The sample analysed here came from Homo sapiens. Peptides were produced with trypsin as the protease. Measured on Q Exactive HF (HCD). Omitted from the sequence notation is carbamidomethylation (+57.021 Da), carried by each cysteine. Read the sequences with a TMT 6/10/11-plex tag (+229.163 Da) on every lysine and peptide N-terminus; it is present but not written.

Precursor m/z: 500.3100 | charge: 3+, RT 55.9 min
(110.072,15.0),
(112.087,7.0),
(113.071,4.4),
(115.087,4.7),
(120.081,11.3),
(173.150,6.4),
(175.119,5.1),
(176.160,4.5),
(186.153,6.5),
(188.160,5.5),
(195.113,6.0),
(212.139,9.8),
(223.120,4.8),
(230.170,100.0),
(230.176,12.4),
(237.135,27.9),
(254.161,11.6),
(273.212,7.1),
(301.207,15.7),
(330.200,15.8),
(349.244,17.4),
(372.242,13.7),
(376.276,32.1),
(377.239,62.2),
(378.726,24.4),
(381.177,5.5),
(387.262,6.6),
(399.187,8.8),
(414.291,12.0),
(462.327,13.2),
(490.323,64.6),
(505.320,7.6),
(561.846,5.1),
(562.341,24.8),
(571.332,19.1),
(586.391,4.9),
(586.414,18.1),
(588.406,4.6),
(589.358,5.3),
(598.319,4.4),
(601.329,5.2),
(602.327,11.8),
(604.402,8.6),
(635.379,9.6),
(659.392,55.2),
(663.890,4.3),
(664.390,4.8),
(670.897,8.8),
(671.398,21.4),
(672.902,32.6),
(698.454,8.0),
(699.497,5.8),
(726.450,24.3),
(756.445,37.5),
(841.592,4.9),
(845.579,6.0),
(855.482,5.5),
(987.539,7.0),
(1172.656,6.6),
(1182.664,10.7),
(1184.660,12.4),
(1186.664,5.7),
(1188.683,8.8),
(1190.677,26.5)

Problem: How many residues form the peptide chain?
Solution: 9 residues long.

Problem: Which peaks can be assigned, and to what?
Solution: {"376.28": "y1", "505.32": "y2", "562.34": "y3", "659.39": "y4", "330.20": "y4++", "756.45": "y5", "378.73": "y5++", "561.85": "y8++", "377.24": "b1", "490.32": "b2", "372.24": "b4++", "726.45": "b4-NH3", "349.24": "a1", "462.33": "a2", "195.11": "int(PP)", "254.16": "int(PR)", "381.18": "int(PPGE)", "112.09": "imm(R-NH3)", "120.08": "imm(F)", "230.17": "cleaved tag"}

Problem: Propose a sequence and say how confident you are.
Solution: FLPRPPGEK
Match confidence: 99%

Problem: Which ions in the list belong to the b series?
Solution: b1, b2 and b4.

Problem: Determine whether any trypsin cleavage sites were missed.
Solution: Zero.

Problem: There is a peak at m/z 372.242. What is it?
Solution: Ion b4++ is the peak at m/z 372.242: the first 4 residues (FLPR), charge 2+.